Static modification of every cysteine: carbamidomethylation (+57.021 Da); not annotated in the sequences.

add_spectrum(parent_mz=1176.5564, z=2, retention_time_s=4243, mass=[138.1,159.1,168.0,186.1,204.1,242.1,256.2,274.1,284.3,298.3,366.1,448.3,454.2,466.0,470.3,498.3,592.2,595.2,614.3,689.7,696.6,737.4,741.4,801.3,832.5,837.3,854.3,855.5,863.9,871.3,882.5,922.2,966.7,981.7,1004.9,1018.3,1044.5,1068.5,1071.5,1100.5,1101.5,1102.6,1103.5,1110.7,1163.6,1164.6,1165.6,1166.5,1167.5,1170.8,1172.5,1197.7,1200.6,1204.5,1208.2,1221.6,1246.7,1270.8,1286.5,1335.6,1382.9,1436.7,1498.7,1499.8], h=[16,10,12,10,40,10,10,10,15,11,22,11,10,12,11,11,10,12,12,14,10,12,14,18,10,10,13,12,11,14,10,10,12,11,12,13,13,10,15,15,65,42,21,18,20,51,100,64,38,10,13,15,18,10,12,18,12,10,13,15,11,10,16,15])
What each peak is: 448.3: y4, 882.5: y8, 1068.5: y9, 1165.6: y10, 1335.6: y12, 1498.7: y13, 466.0: b4, 741.4: b6, 854.3: b7, 1246.7: y11-H2O, 837.3: b7-NH3, 1071.5: b9-NH3, 595.2: y5 or b5-H2O, 159.1: W immonium, 1166.5: y10 isotope, 1499.8: y13 isotope
Best candidate: AFCSFQIYAVPWQ(deam)GTM(ox)TLSK (confidence 0.90)
Modifications: deamidation on Q13 and oxidation on M16
Precursor error: +0.7 ppm
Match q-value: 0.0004
Protein: Cystatin-C (CST3, P01034)
Residues: 121-140
Measured neutral mass: 2351.098 Da

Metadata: The analysed material came from Homo sapiens. Sample conditions: material: cerebrospinal fluid. Protease used: trypsin. Instrument and fragmentation method: Orbitrap Fusion Lumos, HCD. Expect fragment mass errors of up to 0.5 m/z.